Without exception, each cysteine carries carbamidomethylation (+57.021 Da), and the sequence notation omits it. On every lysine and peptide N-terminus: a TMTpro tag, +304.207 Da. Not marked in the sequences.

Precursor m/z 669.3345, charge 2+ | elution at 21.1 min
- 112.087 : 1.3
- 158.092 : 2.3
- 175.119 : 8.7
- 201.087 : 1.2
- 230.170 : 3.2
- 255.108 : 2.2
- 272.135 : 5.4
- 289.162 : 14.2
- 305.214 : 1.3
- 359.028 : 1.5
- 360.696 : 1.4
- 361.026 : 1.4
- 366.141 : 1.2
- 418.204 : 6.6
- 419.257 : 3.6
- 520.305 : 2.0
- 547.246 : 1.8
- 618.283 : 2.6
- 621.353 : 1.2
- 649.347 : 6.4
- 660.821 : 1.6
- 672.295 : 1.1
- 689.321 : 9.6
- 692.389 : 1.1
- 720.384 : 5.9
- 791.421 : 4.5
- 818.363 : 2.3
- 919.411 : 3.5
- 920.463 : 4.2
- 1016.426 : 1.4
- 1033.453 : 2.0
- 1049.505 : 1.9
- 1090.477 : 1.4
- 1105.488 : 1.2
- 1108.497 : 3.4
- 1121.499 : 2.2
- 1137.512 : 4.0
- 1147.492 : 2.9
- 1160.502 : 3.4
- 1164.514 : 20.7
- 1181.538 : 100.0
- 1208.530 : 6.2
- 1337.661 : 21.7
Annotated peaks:
| m/z | ion |
|---|---|
| 112.09 | immonium R-NH3 |
| 158.09 | y1-NH3+ |
| 175.12 | y1+ |
| 272.14 | y2-NH3+ |
| 289.16 | y2+ |
| 305.21 | whole tag |
| 418.20 | y3+ |
| 419.26 | b1+ |
| 520.31 | b2+ |
| 547.25 | y4+ |
| 618.28 | y5+ |
| 621.35 | a3+ |
| 649.35 | b3+ |
| 660.82 | parent-NH3++ |
| 672.30 | y6-NH3+ |
| 689.32 | y6+ |
| 692.39 | a4+ |
| 720.38 | b4+ |
| 791.42 | b5+ |
| 818.36 | y7+ |
| 919.41 | y8+ |
| 920.46 | b6+ |
| 1049.51 | b7+ |
| 1337.66 | parent+ |
Plausible peptides: {"NTEAAEENR": "secure, 99%"}
Theoretical neutral mass: 1336.6544 Da | Mass error: +0.1 ppm | Cleavages seen: 8 of 8 | From protein: Protein diaphanous homolog 2 (Diaph2, O70566) | Species: Mus musculus | Neutral mass: 1336.654 Da

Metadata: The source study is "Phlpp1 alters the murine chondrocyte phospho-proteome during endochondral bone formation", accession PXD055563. The sample was sourced from Mus musculus. The sample: material: chondrocytes; extract: total protein (unenriched); fraction: 04. The enzyme used for digestion was trypsin. Acquisition was done on Orbitrap Fusion Lumos.